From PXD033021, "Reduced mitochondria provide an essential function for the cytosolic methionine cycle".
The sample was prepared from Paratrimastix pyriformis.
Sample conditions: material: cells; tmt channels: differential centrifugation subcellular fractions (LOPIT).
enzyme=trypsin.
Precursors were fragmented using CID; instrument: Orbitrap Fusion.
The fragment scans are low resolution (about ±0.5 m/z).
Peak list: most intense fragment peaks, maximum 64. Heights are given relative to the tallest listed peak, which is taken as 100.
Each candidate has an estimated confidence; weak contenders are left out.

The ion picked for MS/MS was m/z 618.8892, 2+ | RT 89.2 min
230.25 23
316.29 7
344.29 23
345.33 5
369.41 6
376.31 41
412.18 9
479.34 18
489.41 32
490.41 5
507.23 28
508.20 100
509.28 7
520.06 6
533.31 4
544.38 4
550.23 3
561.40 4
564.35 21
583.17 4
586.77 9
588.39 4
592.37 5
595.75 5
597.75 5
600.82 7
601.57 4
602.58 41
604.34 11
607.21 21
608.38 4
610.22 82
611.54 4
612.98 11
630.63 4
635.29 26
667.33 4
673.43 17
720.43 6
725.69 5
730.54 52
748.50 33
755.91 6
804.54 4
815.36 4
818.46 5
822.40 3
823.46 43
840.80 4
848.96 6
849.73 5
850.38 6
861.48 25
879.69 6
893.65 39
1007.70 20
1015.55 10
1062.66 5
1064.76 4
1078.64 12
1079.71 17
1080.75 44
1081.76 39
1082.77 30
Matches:
1. (+229.16)-NYGALLK(+229.16), 99%
PTMs: a TMT 6/10/11-plex tag on the N-terminus and a TMT 6/10/11-plex tag on K7; Calculated monoisotopic mass: 1235.7644 Da; Precursor mass error: -0.4 ppm; Order not shown by the fragments: none
Assigned peaks: y1 376.31 | y2 489.41 | y3 602.58 | y4 673.43 | y5 730.54 | y6 893.65 | b1 344.29 | b2 507.23 | b3 564.35 | b4 635.29 | b5 748.50 | b6 861.48 | a1 316.29 | a2 479.34 | a5 720.43 | parent-H2O++ 610.22